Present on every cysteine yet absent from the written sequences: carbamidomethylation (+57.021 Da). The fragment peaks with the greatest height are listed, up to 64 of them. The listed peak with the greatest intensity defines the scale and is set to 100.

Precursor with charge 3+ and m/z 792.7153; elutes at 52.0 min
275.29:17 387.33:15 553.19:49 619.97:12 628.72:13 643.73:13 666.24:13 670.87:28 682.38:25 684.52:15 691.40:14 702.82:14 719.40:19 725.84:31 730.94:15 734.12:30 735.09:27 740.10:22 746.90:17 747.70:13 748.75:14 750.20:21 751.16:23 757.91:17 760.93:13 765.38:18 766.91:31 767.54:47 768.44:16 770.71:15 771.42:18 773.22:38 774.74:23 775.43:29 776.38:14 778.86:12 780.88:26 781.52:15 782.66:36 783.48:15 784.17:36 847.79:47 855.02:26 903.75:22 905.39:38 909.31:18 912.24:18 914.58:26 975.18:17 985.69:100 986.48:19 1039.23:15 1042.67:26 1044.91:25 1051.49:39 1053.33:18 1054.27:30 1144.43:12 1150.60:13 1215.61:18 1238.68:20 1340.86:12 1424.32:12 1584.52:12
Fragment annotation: {"275.29": "y2 +QK", "553.19": "y4 +FM", "682.38": "y5 +E", "914.58": "y16^2", "1053.33": "y18^2 +YN", "767.54": "b7", "684.52": "b13^2", "847.79": "b16^2 +TLI", "985.69": "b18^2 +EF", "1051.49": "b19^2 +M", "905.39": "y16-H2O^2", "750.20": "b7-NH3", "725.84": "b14-H2O^2", "782.66": "b15-H2O^2", "1042.67": "b19-H2O^2", "768.44": "b7 M+1"}
Peptide: ASIYNAM(+15.99)PM(+15.99)AGIDTLIEFMQK
Assignment confidence: 90%
PTMs: oxidation on M7 and oxidation on M9
Chemical formula: C104H166N24O33S3
Calculated monoisotopic mass: 2375.1211 Da
Mass error: +1.2 ppm
Cleavages seen: 8 of 20
Protein: Phosphoserine aminotransferase (serC, A0A1F2PKG2)
Precursor neutral mass: 2375.124 Da
Order not shown by the fragments: A1-I3, Y4-N5, A6-M7, P8-D13, T14-I16, Q20-K21

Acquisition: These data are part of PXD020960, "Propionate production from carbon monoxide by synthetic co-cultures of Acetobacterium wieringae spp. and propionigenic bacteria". The study covers Acetobacterium wieringae and Anaerotignum neopropionicum DSM 3847. Sample conditions: strain: Acetobacterium wieringae strain JM + Anaerotignum neopropionicum DSM 3847; material: cell pellet; treatment: carbon monoxide with 20 mM acetate; medium: basal medium with 1 mM formate, 0.1 g/L yeast extract, 20 mM acetate, CO/N2/CO2 (50:30:20) headspace; time: day 4; extract: SDS lysate, in-gel trypsin digest; fraction: gel slice 2. enzyme=trypsin. MS/MS on LTQ Orbitrap, fragmentation by CID. Expect fragment mass errors of up to 0.5 m/z.